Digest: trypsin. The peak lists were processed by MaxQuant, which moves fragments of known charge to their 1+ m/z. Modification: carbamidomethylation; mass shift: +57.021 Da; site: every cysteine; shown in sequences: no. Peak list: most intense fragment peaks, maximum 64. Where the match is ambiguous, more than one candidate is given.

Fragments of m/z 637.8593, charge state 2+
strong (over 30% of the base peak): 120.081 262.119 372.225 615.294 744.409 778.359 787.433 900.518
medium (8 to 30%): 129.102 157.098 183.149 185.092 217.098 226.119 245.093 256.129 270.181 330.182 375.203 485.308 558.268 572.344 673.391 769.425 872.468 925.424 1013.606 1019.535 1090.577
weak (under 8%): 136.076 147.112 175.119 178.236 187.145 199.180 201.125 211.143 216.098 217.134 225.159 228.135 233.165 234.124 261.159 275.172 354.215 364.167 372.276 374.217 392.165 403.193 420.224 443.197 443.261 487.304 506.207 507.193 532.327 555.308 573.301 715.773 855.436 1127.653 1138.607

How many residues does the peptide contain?
Number of residues: 11.

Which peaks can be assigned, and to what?
147.112,y1+ +K
275.172,y2+ +Q
372.225,y3+ +P
485.308,y4+ +L
572.344,y5+ +S
673.391,y6+ +T
787.433,y7+ +N
900.518,y8+ +L
1013.606,y9+ +I
1127.653,y10+ +N
262.119,b2+ +FN
375.203,b3+ +I
129.102,y1-H2O+
354.215,y3-H2O+
555.308,y5-NH3+
769.425,y7-H2O+
245.093,b2-NH3+
234.124,a2+
183.149,int LP-CO
201.125,int SL
211.143,int LP
216.098,int NT
226.119,int PQ
228.135,int NI
120.081,F immonium

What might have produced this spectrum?
FNILNTSLPQK, very strong, 99%

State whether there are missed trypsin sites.
No site was missed.

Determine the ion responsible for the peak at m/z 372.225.
Peak at m/z 372.225, assigned y3+: the last 3 residues (PQK), charge 1+.

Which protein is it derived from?
Codanin-1 (LOC113502263, A0A7E5WFS9, Trichoplusia ni), residues 333 to 343.

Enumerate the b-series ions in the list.
b2 and b3.